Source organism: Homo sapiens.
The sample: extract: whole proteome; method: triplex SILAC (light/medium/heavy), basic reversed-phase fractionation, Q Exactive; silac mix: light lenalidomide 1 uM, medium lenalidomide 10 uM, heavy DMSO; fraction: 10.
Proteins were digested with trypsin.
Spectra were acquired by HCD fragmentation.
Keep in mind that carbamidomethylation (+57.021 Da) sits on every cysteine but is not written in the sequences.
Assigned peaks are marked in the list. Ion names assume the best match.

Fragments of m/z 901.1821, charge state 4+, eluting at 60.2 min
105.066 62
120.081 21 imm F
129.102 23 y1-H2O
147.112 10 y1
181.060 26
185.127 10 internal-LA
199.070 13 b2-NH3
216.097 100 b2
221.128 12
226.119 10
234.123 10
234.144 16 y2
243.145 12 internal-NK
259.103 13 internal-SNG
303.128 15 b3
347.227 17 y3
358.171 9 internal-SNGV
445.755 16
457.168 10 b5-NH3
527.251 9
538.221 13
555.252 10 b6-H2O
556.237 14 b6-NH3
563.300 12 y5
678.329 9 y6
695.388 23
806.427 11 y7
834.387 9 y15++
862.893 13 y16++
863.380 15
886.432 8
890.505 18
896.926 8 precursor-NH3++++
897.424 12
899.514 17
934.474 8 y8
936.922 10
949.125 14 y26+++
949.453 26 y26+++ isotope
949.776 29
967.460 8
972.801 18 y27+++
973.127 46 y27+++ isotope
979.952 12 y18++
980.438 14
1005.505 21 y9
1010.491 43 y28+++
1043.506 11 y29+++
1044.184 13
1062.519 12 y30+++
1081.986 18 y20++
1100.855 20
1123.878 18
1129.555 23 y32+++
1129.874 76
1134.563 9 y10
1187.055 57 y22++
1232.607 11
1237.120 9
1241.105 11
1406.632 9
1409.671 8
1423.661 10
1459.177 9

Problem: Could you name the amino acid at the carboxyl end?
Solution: Lysine, K.

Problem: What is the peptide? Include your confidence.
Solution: SQSNGVLATENKPLGFSFGCSSAQEAQKDTDLSK
Match probability: 99%

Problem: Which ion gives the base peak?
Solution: That's b2 at m/z 216.097, in other words the first 2 residues (SQ), charge 1+.